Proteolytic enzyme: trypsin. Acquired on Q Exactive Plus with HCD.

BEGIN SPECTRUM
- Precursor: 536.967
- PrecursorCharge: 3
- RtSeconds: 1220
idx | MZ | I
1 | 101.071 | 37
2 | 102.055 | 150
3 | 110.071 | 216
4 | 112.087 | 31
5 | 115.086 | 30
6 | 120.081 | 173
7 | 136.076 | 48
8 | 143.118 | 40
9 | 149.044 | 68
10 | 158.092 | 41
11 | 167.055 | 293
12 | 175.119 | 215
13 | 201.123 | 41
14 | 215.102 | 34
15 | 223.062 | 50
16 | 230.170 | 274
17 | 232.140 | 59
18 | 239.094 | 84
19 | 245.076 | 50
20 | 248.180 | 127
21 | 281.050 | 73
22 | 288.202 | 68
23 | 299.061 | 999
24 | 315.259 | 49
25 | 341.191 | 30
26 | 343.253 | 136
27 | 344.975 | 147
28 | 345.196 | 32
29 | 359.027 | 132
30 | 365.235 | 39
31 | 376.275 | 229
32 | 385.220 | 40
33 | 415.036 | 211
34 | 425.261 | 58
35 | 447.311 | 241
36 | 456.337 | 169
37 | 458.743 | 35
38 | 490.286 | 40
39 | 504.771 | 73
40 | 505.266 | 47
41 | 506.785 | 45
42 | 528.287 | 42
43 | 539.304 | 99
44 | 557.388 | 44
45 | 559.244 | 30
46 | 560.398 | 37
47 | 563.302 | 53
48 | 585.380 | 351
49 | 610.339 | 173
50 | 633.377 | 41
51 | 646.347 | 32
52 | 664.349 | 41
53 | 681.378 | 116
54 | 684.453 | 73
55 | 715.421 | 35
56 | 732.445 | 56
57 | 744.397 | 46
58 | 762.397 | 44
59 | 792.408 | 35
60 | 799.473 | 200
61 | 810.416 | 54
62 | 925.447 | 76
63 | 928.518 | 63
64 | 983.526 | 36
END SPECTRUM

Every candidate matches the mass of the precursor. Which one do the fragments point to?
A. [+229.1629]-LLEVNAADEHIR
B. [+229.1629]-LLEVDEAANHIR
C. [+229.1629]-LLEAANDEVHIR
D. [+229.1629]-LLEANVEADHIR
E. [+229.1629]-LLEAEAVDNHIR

Choose B, [+229.1629]-LLEVDEAANHIR.

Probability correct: 99%
Labelled peaks:
y1: 175.119
y2: 288.202
y3: 425.261
y4: 539.304
y5: 610.339
y6: 681.378
y6(2+): 341.191
y7: 810.416
y8: 925.447
b1: 343.253
b2: 456.337
b3: 585.380
b4: 684.453
b5: 799.473
b6: 928.518
y1-17: 158.092
y6-17: 664.349
y7-18: 792.408
a1: 315.259
a3: 557.388
imm(E): 102.055
imm(H): 110.071
imm(R-17): 112.087
cleaved tag: 230.170